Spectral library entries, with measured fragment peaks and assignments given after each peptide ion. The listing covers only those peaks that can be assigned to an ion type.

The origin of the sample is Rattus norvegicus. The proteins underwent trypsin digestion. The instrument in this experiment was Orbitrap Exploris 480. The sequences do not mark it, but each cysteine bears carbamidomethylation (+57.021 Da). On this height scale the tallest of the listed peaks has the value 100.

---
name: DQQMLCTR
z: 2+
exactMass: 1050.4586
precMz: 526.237
mz: [808.380,680.322,549.283,436.197,395.688,372.152,276.167,244.093,175.119,133.043]
intensity: [100,95,69,55,16,20,22,66,99,30]
annotation: ["y6+","y5+","y4+","y3+","y6-H2O++","b3+","y2+","b2+","y1+","immonium C(cam)"]
Est. probability: 99%

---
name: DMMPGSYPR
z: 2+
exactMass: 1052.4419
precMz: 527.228
mz: [807.381,676.341,579.288,522.266,338.674,272.175,255.146,247.075,242.113,219.080,175.119,136.076]
intensity: [10,100,22,5,26,4,7,33,3,54,10,12]
annotation: ["y7+","y6+","y5+","y4+","y6++","y2+","y2-NH3+","b2+","int PGS","a2+","y1+","immonium Y"]
Est. probability: 99%